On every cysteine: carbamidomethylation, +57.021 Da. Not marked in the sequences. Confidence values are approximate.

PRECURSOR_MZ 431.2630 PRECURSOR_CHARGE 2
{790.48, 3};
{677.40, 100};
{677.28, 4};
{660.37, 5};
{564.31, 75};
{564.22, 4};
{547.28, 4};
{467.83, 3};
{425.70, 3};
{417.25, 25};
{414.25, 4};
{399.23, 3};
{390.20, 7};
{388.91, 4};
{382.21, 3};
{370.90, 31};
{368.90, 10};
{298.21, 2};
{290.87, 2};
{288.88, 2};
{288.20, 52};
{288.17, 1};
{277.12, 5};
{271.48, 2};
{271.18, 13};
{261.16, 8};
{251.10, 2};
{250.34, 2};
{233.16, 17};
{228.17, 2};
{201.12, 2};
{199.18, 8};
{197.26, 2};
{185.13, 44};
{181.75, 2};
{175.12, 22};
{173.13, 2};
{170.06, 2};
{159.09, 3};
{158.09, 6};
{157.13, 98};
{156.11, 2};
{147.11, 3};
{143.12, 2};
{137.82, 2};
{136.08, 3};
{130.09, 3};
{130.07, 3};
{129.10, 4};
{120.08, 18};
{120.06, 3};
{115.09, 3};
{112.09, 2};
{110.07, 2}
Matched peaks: y1+ = 175.12; y2+ = 288.20; y3+ = 417.25; y4+ = 564.31; y5+ = 677.40; y6+ = 790.48; b2+ = 185.13; b3+ = 298.21; y1-NH3+ = 158.09; y2-NH3+ = 271.18; y3-H2O+ = 399.23; y4-NH3+ = 547.28; y5-NH3+ = 660.37; a2+ = 157.13; int LF-CO = 233.16; int LF = 261.16; int FE = 277.12; int LFE = 390.20; Imm-R-NH3 = 112.09; Imm-F = 120.08
Putative peptide: ALLFELR, 0.99
Modifications: none | Elemental formula: C41H68N10O10 | Mass error: -0.6 ppm | Explained intensity: 80% | Backbone bonds with an ion: 6 of 6 | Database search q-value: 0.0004 | Organism: Homo sapiens | Precursor neutral mass: 860.511 Da | Residues whose order the peaks leave open: none

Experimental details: Organism: Homo sapiens. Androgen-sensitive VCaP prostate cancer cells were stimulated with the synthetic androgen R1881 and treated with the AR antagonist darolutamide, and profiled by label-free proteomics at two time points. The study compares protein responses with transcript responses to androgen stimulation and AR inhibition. The sample: strain: VCaP; material: prostate cancer cell line. Peptides were produced with trypsin as the protease. The instrument was Q Exactive Plus, and the fragmentation method was HCD.